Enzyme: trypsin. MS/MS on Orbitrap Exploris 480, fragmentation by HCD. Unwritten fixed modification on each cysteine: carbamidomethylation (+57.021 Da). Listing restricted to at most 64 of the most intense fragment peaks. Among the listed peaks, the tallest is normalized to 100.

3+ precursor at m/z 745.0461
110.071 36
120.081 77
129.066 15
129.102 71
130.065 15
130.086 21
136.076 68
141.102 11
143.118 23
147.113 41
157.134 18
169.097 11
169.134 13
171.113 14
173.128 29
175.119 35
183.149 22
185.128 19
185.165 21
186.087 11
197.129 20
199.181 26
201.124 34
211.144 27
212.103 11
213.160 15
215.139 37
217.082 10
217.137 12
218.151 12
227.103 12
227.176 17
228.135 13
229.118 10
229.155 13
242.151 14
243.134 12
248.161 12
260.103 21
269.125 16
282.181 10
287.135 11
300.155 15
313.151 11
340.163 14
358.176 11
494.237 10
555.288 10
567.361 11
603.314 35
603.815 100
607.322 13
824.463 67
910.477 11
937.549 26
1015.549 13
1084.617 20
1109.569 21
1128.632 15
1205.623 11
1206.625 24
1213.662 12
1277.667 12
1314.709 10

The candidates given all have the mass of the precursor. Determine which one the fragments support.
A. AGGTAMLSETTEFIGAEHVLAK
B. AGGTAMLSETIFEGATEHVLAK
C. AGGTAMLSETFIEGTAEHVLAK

Option: A; peptide: AGGTAMLSETTEFIGAEHVLAK.

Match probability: 0.99
Ions assigned: {"147.113": "y1+", "218.151": "y2+", "567.361": "y5+", "824.463": "y8+", "937.549": "y9+", "1084.617": "y10+", "1213.662": "y11+", "1314.709": "y12+", "129.066": "b2+", "186.087": "b3+", "287.135": "b4+", "358.176": "b5+", "129.102": "y1-H2O+", "130.086": "y1-NH3+", "201.124": "y2-NH3+", "269.125": "b4-H2O+", "340.163": "b5-H2O+", "242.151": "IGA internal", "110.071": "immonium H", "120.081": "immonium F"}